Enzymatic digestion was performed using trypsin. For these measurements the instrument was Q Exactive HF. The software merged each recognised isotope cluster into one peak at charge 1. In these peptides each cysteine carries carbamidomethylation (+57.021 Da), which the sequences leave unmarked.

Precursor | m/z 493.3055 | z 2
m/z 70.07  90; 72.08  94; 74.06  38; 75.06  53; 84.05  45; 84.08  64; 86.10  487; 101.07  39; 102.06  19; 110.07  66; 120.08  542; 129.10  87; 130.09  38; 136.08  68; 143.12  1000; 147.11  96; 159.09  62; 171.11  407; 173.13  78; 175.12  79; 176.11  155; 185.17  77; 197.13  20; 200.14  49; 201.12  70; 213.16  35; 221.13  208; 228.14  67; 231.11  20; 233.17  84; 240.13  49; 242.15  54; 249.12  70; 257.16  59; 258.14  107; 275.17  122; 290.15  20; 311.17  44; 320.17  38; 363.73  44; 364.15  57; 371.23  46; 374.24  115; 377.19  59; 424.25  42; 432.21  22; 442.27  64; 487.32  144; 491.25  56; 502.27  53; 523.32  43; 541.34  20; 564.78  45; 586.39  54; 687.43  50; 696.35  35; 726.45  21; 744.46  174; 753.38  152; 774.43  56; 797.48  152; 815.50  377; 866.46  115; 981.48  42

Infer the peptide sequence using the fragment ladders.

Neutral precursor mass: 984.596 Da, from m/z 493.3055 at charge 2+.

y-ion ladder, read starting at the C-terminus, from H2O plus a proton (19.018):
y1 147.11: +128.09 = K
y2 275.17: +128.06 = Q
y3 374.24: +99.07 = V
y4 487.32: +113.08 = L/I
y5 586.39: +99.07 = V
y6 687.43: +101.04 = T
y7 744.46: +57.03 = G
y8 815.50: +71.04 = A
Difference between MH+ and the last y ion: 170.10 = possibly A + V, or G + L/I (order not shown)

Beginning at a proton (1.007), read the b ions from the N-terminus:
b2 171.11: +170.10 = possibly A + V, or G + L/I (order not shown)
b3 242.15: +71.04 = A

These steps get as far as [170.10]AGTVLVQK, leaving the gaps open. Mass does not tell L from I, so L stands for either.

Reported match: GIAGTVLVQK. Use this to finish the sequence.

The gap of 170.10 is GI, calculated 170.106.
The peptide's calculated mass is 984.597 Da.

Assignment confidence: near certain
Fragment assignments:
| m/z | ion |
|---|---|
| 143.12 | a2 |
| 86.10 | Imm-L/I |
| 171.11 | b2 |
| 815.50 | y8 |
| 744.46 | y7 |
| 797.48 | y8-H2O |
| 487.32 | y4 |
| 275.17 | y2 |
| 374.24 | y3 |
| 258.14 | y2-NH3 |
| 147.11 | y1 |
| 72.08 | Imm-V |
| 129.10 | y1-H2O |
| 173.13 | int(TV-CO) |
| 185.17 | int(VL-CO) |
| 201.12 | int(TV) |
| 228.14 | int(VQ) |
| 84.08 | Imm-K-NH3 |
| 257.16 | y2-H2O |
| 586.39 | y5 |
| 242.15 | b3 |
| 687.43 | y6 |
| 200.14 | int(VQ-CO) |
| 371.23 | int(GTVL) |
| 84.05 | Imm-Q-NH3 |
| 363.73 | y7-H2O(2+) |
| 101.07 | Imm-Q |
| 130.09 | y1-NH3 |
| 74.06 | Imm-T |
| 213.16 | int(VL) |
| 726.45 | y7-H2O |